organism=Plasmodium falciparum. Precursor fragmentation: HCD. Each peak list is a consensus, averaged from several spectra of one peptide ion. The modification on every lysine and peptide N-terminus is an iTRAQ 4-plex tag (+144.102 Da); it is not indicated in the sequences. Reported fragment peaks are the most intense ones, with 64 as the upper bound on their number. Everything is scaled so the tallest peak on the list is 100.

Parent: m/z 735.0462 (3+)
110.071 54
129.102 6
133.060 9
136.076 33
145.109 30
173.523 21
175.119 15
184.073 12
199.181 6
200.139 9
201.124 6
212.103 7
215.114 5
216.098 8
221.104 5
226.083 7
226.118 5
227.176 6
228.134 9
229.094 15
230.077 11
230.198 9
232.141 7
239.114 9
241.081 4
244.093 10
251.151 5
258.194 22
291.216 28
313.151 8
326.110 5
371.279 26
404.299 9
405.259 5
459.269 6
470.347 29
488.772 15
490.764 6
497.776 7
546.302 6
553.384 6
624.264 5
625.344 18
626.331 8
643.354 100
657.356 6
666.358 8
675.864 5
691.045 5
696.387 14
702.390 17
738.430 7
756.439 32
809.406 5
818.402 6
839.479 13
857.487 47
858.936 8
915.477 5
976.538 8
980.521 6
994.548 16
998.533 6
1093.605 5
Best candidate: IIVTS(ph)DENLHTLPSGAVGR
How sure: 60%
Lower-ranked matches: IIVT(ph)SDENLHTLPSGAVGR - 40%
The peaks do not settle the modification site.
Peak assignments, assuming the first: 643.354 is y7, 110.071 is immonium H, 857.487 is y9, 756.439 is y8, 145.109 is tag ion, 470.347 is b3, 371.279 is b2, 258.194 is b1, 625.344 is y7-H2O, 702.390 is precursor-H3PO4+++, 994.548 is y10, 175.119 is y1, 488.772 is y10-H2O++, 839.479 is y9-H2O, 244.093 is internal-EN, 239.114 is internal-HT, 230.198 is a1, 200.139 is internal-NL-CO, 228.134 is internal-NL, 216.098 is internal-SGA, 313.151 is internal-PSGA, 626.331 is y7-NH3, 976.538 is y10-H2O, 226.083 is internal-EN-H2O, 497.776 is y10++, 232.141 is y2, 738.430 is y8-H2O, 998.533 is b8-H3PO4, 201.124 is internal-VT, 459.269 is y5, 546.302 is y6, 553.384 is b4-H2O, 251.151 is internal-LH, 675.864 is y13++, 221.104 is internal-HT-H2O, 215.114 is y2-NH3